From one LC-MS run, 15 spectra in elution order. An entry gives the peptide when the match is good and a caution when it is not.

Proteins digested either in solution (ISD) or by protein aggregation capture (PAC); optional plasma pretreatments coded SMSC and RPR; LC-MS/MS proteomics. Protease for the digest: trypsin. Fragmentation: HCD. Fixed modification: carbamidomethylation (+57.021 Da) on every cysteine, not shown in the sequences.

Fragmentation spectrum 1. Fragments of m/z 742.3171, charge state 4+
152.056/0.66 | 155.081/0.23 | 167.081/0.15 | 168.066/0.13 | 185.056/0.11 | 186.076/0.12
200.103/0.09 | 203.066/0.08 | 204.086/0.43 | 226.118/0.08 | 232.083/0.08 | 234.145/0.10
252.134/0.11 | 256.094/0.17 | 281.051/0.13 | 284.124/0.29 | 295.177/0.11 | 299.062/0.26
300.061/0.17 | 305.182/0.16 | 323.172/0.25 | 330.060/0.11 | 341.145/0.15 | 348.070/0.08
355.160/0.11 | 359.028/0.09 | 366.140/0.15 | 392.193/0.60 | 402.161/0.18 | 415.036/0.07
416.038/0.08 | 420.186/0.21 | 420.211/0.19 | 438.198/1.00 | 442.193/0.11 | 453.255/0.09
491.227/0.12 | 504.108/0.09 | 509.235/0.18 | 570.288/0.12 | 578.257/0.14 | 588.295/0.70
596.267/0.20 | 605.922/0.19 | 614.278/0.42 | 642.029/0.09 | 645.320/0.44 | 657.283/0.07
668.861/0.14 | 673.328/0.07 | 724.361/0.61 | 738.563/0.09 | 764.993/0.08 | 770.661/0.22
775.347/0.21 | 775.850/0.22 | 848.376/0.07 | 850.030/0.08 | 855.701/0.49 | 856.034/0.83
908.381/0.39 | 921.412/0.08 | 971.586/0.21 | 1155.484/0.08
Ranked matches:
1. DSAQPSAPNGPEPGGSDQEHSPHHQCSR [0.60]
Interpreted peaks: 921.412: y7, 908.381: y16++, 605.922: y16+++, 1155.484: y21++, 770.661: y21+++, 855.701: y24+++, 203.066: b2, 402.161: b4, 657.283: b7, 185.056: b2-H2O, 256.094: b3-H2O, 856.034: y24+++ isotope

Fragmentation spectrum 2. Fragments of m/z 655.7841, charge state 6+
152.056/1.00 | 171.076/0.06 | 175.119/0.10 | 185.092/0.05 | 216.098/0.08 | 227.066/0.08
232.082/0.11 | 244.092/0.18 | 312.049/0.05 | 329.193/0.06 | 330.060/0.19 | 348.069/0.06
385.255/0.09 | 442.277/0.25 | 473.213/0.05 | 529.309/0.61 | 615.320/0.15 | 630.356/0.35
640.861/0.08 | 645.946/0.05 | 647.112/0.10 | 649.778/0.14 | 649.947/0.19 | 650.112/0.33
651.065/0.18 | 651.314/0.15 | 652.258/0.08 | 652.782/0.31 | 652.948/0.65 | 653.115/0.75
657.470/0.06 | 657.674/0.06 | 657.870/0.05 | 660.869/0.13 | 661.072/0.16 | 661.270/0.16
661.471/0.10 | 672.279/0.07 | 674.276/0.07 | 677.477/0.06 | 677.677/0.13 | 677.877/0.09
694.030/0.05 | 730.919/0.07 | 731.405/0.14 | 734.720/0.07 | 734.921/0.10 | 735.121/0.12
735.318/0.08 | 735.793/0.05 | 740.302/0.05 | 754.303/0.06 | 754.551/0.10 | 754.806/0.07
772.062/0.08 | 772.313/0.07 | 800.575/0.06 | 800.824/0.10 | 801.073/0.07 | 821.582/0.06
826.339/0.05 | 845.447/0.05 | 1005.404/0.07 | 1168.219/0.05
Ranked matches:
1. DQDTFHPSGGSHTTHGSESDGHSHGSQEGGANTTSGPIR [0.60]
Interpreted peaks: 175.119: y1, 385.255: y3, 442.277: y4, 529.309: y5, 630.356: y6, 731.405: y7, 845.447: y8, 244.092: b2, 1005.404: b30+++, 227.066: b2-NH3, 216.098: a2, 652.782: precursor-H2O^6, 652.948: precursor-NH3^6, 653.115: precursor-NH3^6 isotope

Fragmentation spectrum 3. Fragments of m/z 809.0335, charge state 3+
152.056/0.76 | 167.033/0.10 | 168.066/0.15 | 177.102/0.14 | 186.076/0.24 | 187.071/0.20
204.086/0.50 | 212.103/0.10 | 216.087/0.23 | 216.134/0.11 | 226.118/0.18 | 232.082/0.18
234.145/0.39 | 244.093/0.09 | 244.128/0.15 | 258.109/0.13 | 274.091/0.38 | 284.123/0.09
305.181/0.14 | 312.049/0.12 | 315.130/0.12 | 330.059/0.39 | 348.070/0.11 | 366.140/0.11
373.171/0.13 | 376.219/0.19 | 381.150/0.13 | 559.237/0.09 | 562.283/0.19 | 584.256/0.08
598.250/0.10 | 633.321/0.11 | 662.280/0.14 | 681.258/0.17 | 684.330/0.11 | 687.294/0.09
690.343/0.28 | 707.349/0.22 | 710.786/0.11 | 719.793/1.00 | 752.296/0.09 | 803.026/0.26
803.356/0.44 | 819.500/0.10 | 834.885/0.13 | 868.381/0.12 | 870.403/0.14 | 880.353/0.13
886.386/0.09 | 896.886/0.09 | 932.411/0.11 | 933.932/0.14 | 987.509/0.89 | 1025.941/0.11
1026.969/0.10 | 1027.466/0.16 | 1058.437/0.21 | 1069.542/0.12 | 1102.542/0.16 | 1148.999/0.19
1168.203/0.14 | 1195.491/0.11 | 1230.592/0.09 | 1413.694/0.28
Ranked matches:
1. QDEADAALQMITVSM[Oxidation]QDASEQK [0.25]
2. QDEADAALQM[Oxidation]ITVSMQDASEQK [0.20]
3. QVNMEESVAEIM[Oxidation]SQLGTDENGK [0.05]
Interpreted peaks (best match): 562.283: y5, 933.932: y17++, 1026.969: y19++, 1148.999: y21++, 244.093: b2, 803.026: precursor-H2O+++, 803.356: precursor-NH3+++, 1027.466: y19++ isotope

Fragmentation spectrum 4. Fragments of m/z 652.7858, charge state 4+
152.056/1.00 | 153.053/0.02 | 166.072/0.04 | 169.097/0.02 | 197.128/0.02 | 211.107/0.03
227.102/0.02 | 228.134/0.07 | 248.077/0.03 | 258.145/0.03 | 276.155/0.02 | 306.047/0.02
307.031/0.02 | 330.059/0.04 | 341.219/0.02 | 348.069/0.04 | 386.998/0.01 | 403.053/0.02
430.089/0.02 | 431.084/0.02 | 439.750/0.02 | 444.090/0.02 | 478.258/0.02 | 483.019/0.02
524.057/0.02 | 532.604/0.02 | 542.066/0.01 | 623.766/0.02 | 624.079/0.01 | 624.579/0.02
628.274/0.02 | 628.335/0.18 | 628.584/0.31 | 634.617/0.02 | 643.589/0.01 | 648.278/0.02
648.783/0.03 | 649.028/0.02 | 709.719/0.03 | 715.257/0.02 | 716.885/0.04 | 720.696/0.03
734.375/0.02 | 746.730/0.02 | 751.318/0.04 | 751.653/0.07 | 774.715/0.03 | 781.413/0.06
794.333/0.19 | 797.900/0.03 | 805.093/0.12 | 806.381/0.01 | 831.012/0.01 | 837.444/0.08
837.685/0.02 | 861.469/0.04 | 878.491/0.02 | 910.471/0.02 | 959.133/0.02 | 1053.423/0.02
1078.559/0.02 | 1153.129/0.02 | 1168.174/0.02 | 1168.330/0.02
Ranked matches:
1. VQEGSARPPSAVACEDCSCRDEK [0.60]
Interpreted peaks: 276.155: y2, 715.257: y11++, 751.318: y20+++, 228.134: b2, 258.145: y2-H2O, 211.107: b2-NH3, 648.278: precursor-H2O++++, 751.653: y20+++ isotope

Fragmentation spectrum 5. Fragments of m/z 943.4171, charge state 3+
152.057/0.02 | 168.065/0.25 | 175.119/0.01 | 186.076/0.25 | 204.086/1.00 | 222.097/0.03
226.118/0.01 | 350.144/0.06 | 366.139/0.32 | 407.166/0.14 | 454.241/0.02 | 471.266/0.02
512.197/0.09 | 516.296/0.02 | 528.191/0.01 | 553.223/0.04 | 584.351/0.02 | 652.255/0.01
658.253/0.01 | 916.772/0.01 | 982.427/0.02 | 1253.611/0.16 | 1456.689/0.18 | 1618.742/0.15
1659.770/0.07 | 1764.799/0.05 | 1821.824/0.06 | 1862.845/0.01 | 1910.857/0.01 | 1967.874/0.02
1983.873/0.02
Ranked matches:
1. SSTDNHEAPPTSEENSSNQGKDPMIR [0.60]
Interpreted peaks: 175.119: y1, 516.296: y4

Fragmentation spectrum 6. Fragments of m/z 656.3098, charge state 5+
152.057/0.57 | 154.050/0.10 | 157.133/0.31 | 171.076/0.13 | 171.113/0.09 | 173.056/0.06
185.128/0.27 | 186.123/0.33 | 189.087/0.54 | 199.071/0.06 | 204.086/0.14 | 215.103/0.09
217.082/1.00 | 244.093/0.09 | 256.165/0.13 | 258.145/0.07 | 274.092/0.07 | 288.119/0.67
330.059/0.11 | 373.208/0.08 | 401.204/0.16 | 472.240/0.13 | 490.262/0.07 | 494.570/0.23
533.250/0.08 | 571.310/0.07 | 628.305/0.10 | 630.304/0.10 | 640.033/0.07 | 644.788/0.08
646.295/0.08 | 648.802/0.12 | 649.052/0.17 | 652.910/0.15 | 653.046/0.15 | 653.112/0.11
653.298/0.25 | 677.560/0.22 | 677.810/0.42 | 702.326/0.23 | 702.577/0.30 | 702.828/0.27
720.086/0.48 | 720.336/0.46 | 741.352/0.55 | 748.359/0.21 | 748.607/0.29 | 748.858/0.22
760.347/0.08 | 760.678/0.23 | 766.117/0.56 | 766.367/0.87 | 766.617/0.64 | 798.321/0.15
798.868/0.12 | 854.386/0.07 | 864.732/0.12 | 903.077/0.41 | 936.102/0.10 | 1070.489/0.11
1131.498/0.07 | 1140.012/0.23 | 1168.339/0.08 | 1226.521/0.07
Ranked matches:
1. SEALAVDGAGKPGAEEAQDPEGKGEQEHSQQK [0.90]
Chemical formula: C134H213N41O55
Calculated monoisotopic mass: 3276.5131 Da
Share of listed intensity explained: 38%
Residues the ladder does not order: S1-E2, G8-K11, P12-Q18, P20-E21, G22-K23, G24-H28, S29-K32
Interpreted peaks: 490.262: y4, 1070.489: y9, 628.305: y11++, 741.352: y13++, 494.570: y13+++, 798.868: y14++, 1140.012: y21++, 760.347: y21+++, 864.732: y25+++, 903.077: y26+++, 936.102: y27+++, 217.082: b2, 288.119: b3, 401.204: b4, 472.240: b5, 571.310: b6, 258.145: y2-NH3, 854.386: y15-NH3++, 1131.498: y21-NH3++, 199.071: b2-H2O, 189.087: a2, 373.208: a4, 652.910: precursor-NH3^5, 244.093: int(DGA), 256.165: int(ALA), 653.112: precursor-NH3^5 isotope

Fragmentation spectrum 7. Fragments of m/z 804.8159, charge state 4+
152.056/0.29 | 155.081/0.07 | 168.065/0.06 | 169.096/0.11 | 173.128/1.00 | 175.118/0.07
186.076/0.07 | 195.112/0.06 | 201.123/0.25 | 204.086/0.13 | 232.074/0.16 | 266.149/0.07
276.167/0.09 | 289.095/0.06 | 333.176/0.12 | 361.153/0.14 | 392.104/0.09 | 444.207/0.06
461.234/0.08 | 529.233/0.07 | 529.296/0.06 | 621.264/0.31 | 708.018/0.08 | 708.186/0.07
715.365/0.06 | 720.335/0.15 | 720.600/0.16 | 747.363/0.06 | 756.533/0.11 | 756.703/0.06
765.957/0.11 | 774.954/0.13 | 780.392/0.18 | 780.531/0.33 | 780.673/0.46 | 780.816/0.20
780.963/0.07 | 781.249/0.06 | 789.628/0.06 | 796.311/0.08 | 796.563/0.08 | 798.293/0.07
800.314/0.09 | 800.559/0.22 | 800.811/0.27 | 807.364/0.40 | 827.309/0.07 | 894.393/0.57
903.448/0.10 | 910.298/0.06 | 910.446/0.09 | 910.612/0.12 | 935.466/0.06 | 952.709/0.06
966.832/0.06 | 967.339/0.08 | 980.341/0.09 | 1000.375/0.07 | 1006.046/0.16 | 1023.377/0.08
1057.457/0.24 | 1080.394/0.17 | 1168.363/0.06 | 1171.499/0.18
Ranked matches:
1. SLCACSDDCKDKGDCCINYSSVCQGEK [0.90]
Chemical formula: C123H198N38O51S6
Calculated monoisotopic mass: 3215.2392 Da
Share of listed intensity explained: 58%
Residues the ladder does not order: S1-L2, A4-C16, G25-K27
Interpreted peaks: 333.176: y3, 461.234: y4, 621.264: y5, 720.335: y6, 807.364: y7, 894.393: y8, 1057.457: y9, 529.233: y9++, 1171.499: y10, 952.709: y24+++, 1006.046: y25+++, 201.123: b2, 361.153: b3, 966.832: b16++, 1023.377: b17++, 1080.394: b18++, 720.600: b18+++, 774.954: b19+++, 444.207: y4-NH3, 798.293: b14-NH3++, 173.128: a2, 800.314: precursor-H2O++++, 800.559: precursor-NH3++++, 232.074: int(CA), 289.095: int(CQ), 392.104: int(CAC), 800.811: precursor-NH3++++ isotope, 967.339: b16++ isotope

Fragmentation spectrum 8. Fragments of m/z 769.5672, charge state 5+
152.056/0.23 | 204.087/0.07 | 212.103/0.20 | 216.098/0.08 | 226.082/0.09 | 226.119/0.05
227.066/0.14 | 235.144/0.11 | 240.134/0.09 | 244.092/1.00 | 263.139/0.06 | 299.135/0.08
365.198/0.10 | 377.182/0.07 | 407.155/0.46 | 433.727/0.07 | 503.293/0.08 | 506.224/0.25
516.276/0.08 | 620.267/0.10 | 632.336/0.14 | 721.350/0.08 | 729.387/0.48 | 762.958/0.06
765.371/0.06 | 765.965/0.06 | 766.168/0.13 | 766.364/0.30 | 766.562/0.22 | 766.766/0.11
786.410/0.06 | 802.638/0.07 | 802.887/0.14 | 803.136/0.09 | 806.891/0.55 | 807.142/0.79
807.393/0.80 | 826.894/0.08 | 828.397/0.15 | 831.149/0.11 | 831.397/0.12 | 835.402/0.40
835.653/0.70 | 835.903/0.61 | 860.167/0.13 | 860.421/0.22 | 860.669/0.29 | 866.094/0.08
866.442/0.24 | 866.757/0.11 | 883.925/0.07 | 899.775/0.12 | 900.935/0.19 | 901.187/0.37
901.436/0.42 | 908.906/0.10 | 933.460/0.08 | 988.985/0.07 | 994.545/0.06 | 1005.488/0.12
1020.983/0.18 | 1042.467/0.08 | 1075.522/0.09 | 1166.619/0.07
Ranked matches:
1. DQYVNPNSQTTLGQEKPSEQEM[Oxidation]SEIKHPETINR [0.90]
Chemical formula: C160H255N47O61S
Calculated monoisotopic mass: 3842.8017 Da
Share of listed intensity explained: 39%
Residues the ladder does not order: D1-Q2, P6-Q9, G13-K16, P17-I25, T30-R33
Interpreted peaks: 503.293: y4, 632.336: y5, 729.387: y6, 365.198: y6++, 866.442: y7, 433.727: y7++, 994.545: y8, 1020.983: y17++, 828.397: y21+++, 866.094: y22+++, 899.775: y23+++, 933.460: y24+++, 1075.522: y28+++, 244.092: b2, 407.155: b3, 506.224: b4, 620.267: b5, 988.985: y17-CH4SO++, 226.082: b2-H2O, 227.066: b2-NH3, 216.098: a2, 765.965: precursor-H2O^5, 766.168: precursor-NH3^5, 299.135: int(PNS), 377.182: int(YVN), 766.364: precursor-NH3^5 isotope, 766.562: precursor-NH3^5 2nd isotope, 766.766: precursor-NH3^5 3rd isotope

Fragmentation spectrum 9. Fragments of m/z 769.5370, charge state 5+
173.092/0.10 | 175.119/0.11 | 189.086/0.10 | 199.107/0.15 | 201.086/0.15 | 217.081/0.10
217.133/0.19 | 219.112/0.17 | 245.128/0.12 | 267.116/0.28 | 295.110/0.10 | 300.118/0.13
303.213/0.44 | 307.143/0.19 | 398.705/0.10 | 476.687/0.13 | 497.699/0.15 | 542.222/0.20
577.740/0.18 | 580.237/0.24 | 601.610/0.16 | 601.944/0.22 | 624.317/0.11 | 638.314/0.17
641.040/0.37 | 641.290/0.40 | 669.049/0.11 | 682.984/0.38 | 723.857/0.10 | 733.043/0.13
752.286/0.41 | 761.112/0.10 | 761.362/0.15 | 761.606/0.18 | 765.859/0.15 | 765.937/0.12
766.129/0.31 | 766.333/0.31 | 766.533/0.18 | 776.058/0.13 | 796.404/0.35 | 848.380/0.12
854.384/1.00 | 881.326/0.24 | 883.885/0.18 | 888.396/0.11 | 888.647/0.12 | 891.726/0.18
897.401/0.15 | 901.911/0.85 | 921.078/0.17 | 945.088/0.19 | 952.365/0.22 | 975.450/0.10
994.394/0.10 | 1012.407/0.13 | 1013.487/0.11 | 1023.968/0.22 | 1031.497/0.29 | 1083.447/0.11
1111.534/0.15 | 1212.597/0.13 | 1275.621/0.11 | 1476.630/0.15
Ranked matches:
1. YMGTESQGSAAAEPEDDSFHWTPHTSVEPGHSDKR [0.90]
Chemical formula: C163H235N47O60S
Calculated monoisotopic mass: 3842.6503 Da
Share of listed intensity explained: 33%
Residues the ladder does not order: Y1-M2, G3-A10, P14-T22, P23-H24, T25-E28, P29-D33
Interpreted peaks: 175.119: y1, 303.213: y2, 796.404: y7, 398.705: y7++, 1212.597: y11, 723.857: y13++, 854.384: y22+++, 897.401: y23+++, 921.078: y24+++, 295.110: b2, 1012.407: b10, 1083.447: b11, 624.317: y5-H2O, 994.394: b10-H2O, 267.116: a2, 765.937: precursor-H2O^5, 766.129: precursor-NH3^5, 766.333: precursor-NH3^5 isotope, 766.533: precursor-NH3^5 2nd isotope
Likely also present: DTTQSKPVSSPFPTKPLEGQAEGDSGECK/4 at m/z 770.11, with 217.081: b2, 307.143: y2, 580.237: y5, 752.286: y7, 881.326: y8, 952.365: y9, 1031.497: b10, 1275.621: b12, 1476.630: y14

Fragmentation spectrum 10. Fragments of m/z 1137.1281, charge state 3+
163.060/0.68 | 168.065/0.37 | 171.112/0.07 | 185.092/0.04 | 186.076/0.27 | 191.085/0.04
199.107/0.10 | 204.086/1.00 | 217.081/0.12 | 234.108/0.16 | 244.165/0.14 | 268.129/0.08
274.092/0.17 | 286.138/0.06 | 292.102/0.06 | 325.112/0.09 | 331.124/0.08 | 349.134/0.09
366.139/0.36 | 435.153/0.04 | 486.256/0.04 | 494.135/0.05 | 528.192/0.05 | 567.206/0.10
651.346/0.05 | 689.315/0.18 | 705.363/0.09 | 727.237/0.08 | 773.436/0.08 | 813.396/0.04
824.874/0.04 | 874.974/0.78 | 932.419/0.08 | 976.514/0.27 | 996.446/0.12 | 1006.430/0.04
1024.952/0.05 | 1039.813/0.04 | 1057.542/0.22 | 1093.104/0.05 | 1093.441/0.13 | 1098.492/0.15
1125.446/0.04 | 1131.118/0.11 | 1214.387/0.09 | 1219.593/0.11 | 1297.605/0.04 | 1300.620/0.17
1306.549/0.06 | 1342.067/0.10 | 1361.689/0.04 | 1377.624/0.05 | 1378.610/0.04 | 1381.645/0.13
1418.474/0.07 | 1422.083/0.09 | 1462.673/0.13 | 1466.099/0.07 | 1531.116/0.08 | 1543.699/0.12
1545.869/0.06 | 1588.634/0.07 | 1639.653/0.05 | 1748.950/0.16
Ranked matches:
1. TPSLSSSGSSDGGTRPSSSQQGFGDDEACSMDTN [0.90]
Chemical formula: C131H205N41O62S2
Calculated monoisotopic mass: 3408.3590 Da
Share of listed intensity explained: 30%
Residues the ladder does not order: T1-P2, L4-S5, S6-D11, G12-R15, P16-S18, S19-Q20, G24-E27, S30-M31, T33-N34
Interpreted peaks: 234.108: y2, 349.134: y3, 567.206: y5, 727.237: y6, 1214.387: y11, 1418.474: y13, 199.107: b2, 286.138: b3, 486.256: b5, 1006.430: b11, 1377.624: b15, 689.315: b15++, 824.874: b18++, 932.419: b20++, 996.446: b21++, 1024.952: b22++, 1098.492: b23++, 1306.549: b27++, 1342.067: b28++, 1422.083: b29++, 1531.116: b31++, 1588.634: b32++, 217.081: y2-NH3, 331.124: y3-H2O, 268.129: b3-H2O, 1543.699: b17-H2O, 171.112: a2, 1131.118: precursor-H2O+++, 435.153: int(FGDD), 494.135: int(CSMD)

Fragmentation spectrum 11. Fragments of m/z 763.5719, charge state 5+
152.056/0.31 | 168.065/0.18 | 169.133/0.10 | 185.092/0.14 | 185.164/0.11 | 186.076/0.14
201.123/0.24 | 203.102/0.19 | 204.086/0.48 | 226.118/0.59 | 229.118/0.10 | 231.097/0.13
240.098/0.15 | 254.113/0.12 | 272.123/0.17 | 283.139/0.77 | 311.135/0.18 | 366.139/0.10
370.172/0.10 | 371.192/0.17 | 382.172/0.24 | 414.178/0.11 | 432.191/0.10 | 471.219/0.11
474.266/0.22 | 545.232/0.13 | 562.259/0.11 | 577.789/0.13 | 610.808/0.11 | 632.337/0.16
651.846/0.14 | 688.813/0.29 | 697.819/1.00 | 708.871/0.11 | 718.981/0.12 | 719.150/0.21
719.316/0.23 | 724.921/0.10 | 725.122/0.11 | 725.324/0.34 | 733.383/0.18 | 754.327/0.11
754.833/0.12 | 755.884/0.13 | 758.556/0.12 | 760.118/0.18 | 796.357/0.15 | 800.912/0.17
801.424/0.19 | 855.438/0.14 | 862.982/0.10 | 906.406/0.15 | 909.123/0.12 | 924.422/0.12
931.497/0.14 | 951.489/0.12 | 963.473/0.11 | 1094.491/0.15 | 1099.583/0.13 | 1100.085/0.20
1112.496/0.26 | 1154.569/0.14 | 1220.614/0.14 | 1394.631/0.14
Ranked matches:
1. TTSVPTSSTTSTATTSTTSGPGTTPSPVPTTSTTSAPTTR [0.60]
Interpreted peaks: 474.266: y4, 632.337: y6, 733.383: y7, 1220.614: y12, 610.808: y12++, 708.871: y14++, 800.912: y16++, 203.102: b2, 963.473: b10, 185.092: b2-H2O, 272.123: b3-H2O, 371.192: b4-H2O

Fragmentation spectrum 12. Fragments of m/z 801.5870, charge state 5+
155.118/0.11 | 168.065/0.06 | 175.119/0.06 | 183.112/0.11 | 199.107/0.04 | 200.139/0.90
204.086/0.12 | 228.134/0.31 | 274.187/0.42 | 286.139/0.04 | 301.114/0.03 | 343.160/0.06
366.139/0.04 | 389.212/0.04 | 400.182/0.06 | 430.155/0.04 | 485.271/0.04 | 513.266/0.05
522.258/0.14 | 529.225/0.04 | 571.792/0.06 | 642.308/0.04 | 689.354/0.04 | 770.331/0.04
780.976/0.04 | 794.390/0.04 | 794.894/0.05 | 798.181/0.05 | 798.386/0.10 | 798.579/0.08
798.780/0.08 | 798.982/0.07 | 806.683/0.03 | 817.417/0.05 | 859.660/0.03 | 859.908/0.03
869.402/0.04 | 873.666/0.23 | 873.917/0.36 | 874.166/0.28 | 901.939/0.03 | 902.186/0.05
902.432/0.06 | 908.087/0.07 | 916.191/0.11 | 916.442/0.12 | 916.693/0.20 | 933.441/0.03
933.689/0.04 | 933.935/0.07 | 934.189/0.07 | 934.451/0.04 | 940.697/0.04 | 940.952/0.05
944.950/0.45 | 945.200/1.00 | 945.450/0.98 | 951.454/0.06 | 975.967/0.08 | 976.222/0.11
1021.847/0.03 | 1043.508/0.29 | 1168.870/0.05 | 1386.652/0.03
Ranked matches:
1. NIDGIGDQEVIKPENGEHQDSTLKEDVPEQGKDDVR [0.90]
Chemical formula: C166H267N49O66
Calculated monoisotopic mass: 4002.9043 Da
Share of listed intensity explained: 35%
Residues the ladder does not order: N1-I2, G6-K12, P13-K24, P28-E29, G31-D33
Interpreted peaks: 175.119: y1, 274.187: y2, 389.212: y3, 689.354: y6, 817.417: y7, 1043.508: y9, 522.258: y9++, 571.792: y10++, 1386.652: y12, 908.087: y24+++, 228.134: b2, 343.160: b3, 400.182: b4, 513.266: b5, 916.442: b25+++, 200.139: a2, 485.271: a5, 798.181: precursor-NH3^5, 286.139: int(IDG), 301.114: int(GDQ), 430.155: int(GDQE), 798.386: precursor-NH3^5 isotope

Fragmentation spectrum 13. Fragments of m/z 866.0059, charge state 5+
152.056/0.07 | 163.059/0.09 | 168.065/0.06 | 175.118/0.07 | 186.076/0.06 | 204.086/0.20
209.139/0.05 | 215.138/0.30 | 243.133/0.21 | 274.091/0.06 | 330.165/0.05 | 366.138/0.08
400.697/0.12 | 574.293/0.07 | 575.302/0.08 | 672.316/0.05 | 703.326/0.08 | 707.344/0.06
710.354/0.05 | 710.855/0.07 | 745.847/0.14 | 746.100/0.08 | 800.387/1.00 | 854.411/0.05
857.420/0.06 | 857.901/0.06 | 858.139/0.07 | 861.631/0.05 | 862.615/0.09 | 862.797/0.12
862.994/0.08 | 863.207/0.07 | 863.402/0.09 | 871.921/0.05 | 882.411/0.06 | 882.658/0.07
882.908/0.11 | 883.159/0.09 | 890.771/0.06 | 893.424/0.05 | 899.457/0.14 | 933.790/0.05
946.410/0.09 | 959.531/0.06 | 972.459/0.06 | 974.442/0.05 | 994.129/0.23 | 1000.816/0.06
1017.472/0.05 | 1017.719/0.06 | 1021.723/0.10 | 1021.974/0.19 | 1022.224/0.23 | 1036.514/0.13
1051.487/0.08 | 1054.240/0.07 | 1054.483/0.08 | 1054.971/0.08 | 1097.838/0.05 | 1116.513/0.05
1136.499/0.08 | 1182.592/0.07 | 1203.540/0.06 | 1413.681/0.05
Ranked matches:
1. LESIDNHSSTGGQSDQGYGSKDELIKDDAEIHVPEEQAAR [0.90]
Chemical formula: C179H281N53O72
Calculated monoisotopic mass: 4324.9956 Da
Share of listed intensity explained: 37%
Residues the ladder does not order: L1-E2, I4-N6, H7-Q13, S14-Q16, G17-I25, K26-E30, P34-E35, E36-A39
Interpreted peaks: 175.118: y1, 574.293: y5, 800.387: y7, 400.697: y7++, 899.457: y8, 1036.514: y9, 575.302: y10++, 854.411: y15++, 890.771: y24+++, 1000.816: y27+++, 243.133: b2, 330.165: b3, 672.316: b6, 215.138: a2

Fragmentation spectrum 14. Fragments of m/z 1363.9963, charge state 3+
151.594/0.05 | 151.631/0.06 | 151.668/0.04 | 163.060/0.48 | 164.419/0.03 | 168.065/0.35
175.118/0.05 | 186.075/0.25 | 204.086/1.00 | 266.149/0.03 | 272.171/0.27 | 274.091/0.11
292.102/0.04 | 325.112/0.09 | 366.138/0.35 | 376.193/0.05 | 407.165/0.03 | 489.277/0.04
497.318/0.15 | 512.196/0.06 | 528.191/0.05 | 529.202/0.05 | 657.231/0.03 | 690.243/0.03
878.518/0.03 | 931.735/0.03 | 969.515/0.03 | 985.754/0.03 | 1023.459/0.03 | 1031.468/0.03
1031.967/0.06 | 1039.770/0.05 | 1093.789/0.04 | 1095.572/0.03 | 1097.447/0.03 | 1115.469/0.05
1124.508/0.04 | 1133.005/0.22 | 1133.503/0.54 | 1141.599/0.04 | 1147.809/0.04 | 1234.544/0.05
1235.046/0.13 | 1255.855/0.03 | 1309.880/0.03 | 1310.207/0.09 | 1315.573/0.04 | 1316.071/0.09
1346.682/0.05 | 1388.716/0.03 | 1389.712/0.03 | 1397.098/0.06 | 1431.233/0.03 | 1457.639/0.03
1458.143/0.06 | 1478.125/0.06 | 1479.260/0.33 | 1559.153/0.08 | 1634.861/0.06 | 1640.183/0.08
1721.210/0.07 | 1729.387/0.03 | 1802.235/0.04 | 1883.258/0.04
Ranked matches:
1. GVDSDCPSTTLPPAPATSPSISTSEPVTELGCPNAVPPRK [0.60]
Interpreted peaks: 497.318: y4, 878.518: y8, 1095.572: y10, 1634.861: y15, 1346.682: y26++, 1479.260: y29++, 1115.469: b11-H2O

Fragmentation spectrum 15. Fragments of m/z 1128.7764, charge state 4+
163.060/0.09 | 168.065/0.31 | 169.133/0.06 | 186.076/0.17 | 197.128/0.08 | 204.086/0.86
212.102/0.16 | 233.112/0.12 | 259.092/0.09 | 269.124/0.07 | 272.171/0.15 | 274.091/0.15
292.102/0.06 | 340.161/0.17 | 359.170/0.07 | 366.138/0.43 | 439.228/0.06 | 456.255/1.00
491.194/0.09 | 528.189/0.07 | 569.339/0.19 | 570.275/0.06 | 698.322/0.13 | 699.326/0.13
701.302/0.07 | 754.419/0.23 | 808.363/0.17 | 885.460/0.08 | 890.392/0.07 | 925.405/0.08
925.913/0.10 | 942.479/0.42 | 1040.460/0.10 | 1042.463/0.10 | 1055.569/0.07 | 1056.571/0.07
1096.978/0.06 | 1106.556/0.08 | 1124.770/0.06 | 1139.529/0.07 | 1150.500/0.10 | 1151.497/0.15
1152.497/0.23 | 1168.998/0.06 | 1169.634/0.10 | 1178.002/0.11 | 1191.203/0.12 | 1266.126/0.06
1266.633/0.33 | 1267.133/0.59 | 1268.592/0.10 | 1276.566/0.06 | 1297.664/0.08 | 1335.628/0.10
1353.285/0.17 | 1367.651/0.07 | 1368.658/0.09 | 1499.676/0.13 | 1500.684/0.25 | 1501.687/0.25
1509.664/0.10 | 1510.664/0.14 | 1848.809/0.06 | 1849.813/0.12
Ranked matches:
1. RTLTQNTQYNDAEDEGGPNSYPVYLMEQQNLGMGQIPSPR [0.90]
Chemical formula: C191H295N55O68S2
Calculated monoisotopic mass: 4511.0758 Da
Share of listed intensity explained: 29%
Residues the ladder does not order: R1-Y9, N10-D11, A12-E15, G16-Y21, P22-Q28, Q29-N30, G34-Q35, P37-S38, P39-R40
Interpreted peaks: 272.171: y2, 456.255: y4, 569.339: y5, 754.419: y7, 885.460: y8, 942.479: y9, 1055.569: y10, 1297.664: y12, 1106.556: b9, 1335.628: b11, 890.392: b15++, 1178.002: b21++, 439.228: y4-NH3, 1168.998: b21-H2O++, 212.102: int(GGP), 269.124: int(GPN), 1056.571: y10 isotope